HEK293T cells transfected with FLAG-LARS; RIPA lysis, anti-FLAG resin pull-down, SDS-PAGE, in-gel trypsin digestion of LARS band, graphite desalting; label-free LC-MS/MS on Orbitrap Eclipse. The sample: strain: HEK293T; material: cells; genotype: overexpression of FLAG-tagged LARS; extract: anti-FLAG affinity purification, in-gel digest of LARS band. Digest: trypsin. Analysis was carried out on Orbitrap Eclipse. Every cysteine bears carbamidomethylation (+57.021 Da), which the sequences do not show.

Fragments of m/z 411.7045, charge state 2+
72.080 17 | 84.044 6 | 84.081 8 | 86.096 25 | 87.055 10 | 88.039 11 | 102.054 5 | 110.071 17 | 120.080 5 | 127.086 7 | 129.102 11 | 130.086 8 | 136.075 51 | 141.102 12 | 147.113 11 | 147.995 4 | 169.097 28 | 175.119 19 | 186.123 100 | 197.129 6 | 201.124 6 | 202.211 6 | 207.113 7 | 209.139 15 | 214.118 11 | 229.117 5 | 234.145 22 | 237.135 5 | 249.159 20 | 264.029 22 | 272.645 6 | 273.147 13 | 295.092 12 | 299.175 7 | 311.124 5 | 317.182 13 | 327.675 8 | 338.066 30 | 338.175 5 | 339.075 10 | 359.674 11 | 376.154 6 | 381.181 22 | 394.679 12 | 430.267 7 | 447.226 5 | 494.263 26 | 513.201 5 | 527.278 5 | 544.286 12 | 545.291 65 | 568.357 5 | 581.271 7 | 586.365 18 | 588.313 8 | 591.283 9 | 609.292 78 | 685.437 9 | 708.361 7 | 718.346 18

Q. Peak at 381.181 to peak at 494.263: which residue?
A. Delta = 113.082; match: leucine or isoleucine (L/I) (residue mass 113.084).

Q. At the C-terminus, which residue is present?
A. Residue: lysine (K).

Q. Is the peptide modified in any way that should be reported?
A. Yes. To report: oxidation on M5.

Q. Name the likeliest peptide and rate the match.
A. NVDLM[Oxidation]SK (99%)

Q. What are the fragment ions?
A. 72.08 = imm V, 84.08 = imm K-NH3, 86.10 = imm L/I, 87.06 = a1, 88.04 = imm D, 129.10 = y1-H2O, 130.09 = y1-NH3, 147.11 = y1, 186.12 = a2, 214.12 = b2, 234.15 = y2, 317.18 = y3-CH4SO, 376.15 = int DLM[Oxidation], 381.18 = y3, 430.27 = y4-CH4SO, 494.26 = y4, 545.29 = y5-CH4SO, 591.28 = y5-H2O, 609.29 = y5, 708.36 = y6